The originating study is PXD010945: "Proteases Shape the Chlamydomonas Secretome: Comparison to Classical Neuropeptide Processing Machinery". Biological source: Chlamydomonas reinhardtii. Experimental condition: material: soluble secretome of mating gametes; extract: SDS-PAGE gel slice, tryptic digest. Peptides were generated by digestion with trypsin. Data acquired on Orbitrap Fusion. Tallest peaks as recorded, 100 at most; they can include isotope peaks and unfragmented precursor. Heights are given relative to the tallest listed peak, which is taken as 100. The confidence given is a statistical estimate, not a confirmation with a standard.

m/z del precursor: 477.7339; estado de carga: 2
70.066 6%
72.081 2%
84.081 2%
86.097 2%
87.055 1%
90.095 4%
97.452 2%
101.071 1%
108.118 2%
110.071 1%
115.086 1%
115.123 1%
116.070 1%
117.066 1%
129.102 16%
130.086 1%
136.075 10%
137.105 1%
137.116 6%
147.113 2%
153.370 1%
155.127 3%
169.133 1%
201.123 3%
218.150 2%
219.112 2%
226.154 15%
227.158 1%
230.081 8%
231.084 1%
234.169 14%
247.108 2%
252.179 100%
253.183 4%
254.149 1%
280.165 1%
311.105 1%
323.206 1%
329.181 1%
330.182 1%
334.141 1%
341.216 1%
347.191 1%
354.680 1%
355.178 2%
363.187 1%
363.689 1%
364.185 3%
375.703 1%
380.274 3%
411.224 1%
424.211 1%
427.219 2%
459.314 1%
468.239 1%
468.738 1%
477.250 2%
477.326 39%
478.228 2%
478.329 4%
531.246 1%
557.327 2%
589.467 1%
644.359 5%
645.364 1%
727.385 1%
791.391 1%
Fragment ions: imm(P) (70.066), imm(K-NH3) (84.081), imm(L/I) (86.097), y1-H2O (129.102), y1-NH3 (130.086), imm(Y) (136.075), y1 (147.113), y2-NH3 (201.123), y2 (218.150), b2-CH4SO (247.108), b2 (311.105), y3-H2O (329.181), b3-CH4SO (334.141), y3 (347.191), y5 (557.327), y6 (644.359), y6 13C (645.364), y7 (791.391)
Peptide matches: {"YM(+15.99)SPLEAK": "99%"}
Modified residues: oxidation on M2
Calculated monoisotopic mass: 953.4528 Da
Mass error: +0.4 ppm
Share of listed intensity explained: 20%
Backbone bonds with an ion: 6 of 7
Protein: ATP-dependent Clp protease proteolytic subunit (CHLRE_12g500950v5, A8IJ60)
Protein's organism: Chlamydomonas reinhardtii
Measured neutral mass: 953.453 Da
Order taken from the database: P4-L5